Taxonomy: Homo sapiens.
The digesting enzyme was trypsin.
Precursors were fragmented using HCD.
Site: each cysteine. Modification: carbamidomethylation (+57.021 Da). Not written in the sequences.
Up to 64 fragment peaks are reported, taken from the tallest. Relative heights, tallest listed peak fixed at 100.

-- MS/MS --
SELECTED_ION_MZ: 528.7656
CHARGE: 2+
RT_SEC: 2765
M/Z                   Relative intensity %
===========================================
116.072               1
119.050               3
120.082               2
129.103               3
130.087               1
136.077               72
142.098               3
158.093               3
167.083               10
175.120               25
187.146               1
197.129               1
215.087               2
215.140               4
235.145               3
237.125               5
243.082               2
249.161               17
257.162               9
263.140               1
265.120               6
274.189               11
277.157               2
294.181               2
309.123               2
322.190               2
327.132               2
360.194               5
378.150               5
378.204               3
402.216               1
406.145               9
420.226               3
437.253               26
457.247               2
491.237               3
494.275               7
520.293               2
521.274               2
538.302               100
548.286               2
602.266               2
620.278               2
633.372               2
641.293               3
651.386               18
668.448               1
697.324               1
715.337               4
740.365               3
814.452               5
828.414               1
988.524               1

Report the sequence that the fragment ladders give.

The precursor at m/z 528.7656 with charge 2+ has a neutral mass of 1055.517 Da.

y ions, from the C-terminus, starting at water plus a proton (19.018):
y1 175.120: +156.102 = R
y2 274.189: +99.069 = V
y3 437.253: +163.064 = Y
y4 538.302: +101.049 = T
y5 651.386: +113.084 = L/I
y6 814.452: +163.066 = Y
Last y -> MH+ (whole peptide): 242.07 = a stretch that the mass alone does not identify

b series, reading in from the N-terminus, initial value a proton (1.007):
b 243.082: +242.075 = a stretch that the mass alone does not identify
b 406.145: +163.063 = Y
b 620.278: +214.133 = possibly L/I + T (order not shown)
Difference between MH+ less water and the last b ion: 418.24 = a stretch that the mass alone does not identify

Together the steps give <242.075>YLTYVR, with each open stretch written as its mass. Read L as L or I.

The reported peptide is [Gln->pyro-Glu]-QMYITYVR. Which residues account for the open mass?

[Gln->pyro-Glu]-QM accounts for the 242.075 gap (calc. 242.073).
The peptide's calculated mass is 1055.511 Da.

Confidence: 99%
Peak annotations:
| m/z | ion |
|---|---|
| 538.302 | y4 |
| 136.077 | Y immonium |
| 437.253 | y3 |
| 175.120 | y1 |
| 651.386 | y5 |
| 249.161 | internal YI-28 |
| 274.189 | y2 |
| 257.162 | y2-17 |
| 406.145 | b3 |
| 265.120 | internal TY |
| 360.194 | internal YIT-18 |
| 237.125 | internal TY-28 |
| 378.150 | a3 |
| 814.452 | y6 |
| 215.140 | internal IT |
| 158.093 | y1-17 |
| 420.226 | y3-17 |
| 235.145 | internal YV-28 |
| 378.204 | internal YIT |
| 521.274 | y4-17 |
| 215.087 | a2 |
| 633.372 | y5-18 |
| 602.266 | b5-18 |
| 243.082 | b2 |
| 620.278 | b5 |
| 277.157 | internal YI |
| 520.293 | y4-18 |
| 263.140 | internal YV |
| 197.129 | internal IT-18 |
| 187.146 | internal IT-28 |